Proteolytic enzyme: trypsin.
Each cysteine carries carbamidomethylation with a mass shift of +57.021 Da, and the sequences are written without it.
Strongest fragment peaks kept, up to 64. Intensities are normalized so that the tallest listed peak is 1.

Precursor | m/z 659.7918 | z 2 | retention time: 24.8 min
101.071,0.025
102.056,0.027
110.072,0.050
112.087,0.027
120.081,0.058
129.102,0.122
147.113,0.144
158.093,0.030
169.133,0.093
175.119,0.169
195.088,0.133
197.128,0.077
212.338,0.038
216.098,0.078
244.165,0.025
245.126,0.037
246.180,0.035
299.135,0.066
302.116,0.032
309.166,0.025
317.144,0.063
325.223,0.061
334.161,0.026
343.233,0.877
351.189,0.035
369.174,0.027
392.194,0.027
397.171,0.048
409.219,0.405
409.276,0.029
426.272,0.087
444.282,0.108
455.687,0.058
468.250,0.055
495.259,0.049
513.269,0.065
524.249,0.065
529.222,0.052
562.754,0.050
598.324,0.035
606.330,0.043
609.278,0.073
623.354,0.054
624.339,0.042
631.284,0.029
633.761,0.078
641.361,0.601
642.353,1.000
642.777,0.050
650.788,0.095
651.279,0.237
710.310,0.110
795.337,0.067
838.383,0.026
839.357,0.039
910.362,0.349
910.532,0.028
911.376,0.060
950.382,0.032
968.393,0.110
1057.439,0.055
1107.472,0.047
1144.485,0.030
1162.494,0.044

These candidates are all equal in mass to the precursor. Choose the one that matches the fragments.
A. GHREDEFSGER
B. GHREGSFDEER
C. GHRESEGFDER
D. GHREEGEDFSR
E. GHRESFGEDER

D

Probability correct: 99%
Fragment ions:
  102.056 imm E
  110.072 imm H
  112.087 imm R-NH3
  120.081 imm F
  158.093 y1-NH3
  175.119 y1
  195.088 b2
  245.126 y2-NH3
  334.161 b3-NH3
  351.189 b3
  392.194 y3-NH3
  409.219 y3
  455.687 b8^2+
  524.249 y4
  529.222 b9^2+
  562.754 y9^2+
  609.278 b5
  631.284 y10^2+
  650.788 precursor-H2O^2+
  651.279 precursor-NH3^2+
  710.310 y6
  795.337 b7
  839.357 y7
  910.362 b8
  950.382 y8-H2O
  968.393 y8
  1057.439 b9
  1107.472 y9-NH3
  1144.485 b10